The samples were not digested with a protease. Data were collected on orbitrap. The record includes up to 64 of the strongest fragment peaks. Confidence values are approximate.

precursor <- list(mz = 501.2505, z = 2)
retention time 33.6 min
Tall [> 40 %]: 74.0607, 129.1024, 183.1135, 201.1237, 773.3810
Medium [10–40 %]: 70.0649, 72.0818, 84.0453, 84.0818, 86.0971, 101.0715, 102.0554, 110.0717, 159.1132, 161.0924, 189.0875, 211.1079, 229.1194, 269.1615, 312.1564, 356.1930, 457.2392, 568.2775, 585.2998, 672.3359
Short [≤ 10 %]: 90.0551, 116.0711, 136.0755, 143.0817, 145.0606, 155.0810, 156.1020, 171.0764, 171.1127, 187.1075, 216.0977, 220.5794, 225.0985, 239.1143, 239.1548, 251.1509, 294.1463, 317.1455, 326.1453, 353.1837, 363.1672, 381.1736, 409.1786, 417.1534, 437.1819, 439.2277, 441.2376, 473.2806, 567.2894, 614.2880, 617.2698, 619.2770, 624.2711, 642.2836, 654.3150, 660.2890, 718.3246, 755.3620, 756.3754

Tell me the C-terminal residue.
Leucine or isoleucine (L/I).

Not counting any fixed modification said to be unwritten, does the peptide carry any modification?
No.

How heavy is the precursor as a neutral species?
In daltons, 1000.486, from (m/z − 1.00728) × 2.

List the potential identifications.
EVTSQTSHL
Confidence: 99%
Other contenders: n/a

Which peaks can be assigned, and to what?
  72.0818 imm. V
  74.0607 imm. T
  84.0453 imm. E-H2O
  86.0971 imm. L/I
  101.0715 imm. Q
  102.0554 a1
  110.0717 imm. H
  161.0924 internal TS-CO
  171.0764 internal TS-H2O
  189.0875 internal TS
  201.1237 a2
  211.1079 b2-H2O
  216.0977 internal SQ
  225.0985 internal SH
  229.1194 b2
  251.1509 y2-H2O
  269.1615 y2
  312.1564 b3-H2O
  317.1455 internal TSQ
  326.1453 internal TSH
  356.1930 y3
  439.2277 y4-H2O
  457.2392 y4
  567.2894 y5-H2O
  568.2775 y5-NH3
  585.2998 y5
  654.3150 y6-H2O
  672.3359 y6
  755.3620 y7-H2O
  773.3810 y7

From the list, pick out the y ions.
y2, y3, y4, y5, y6 and y7.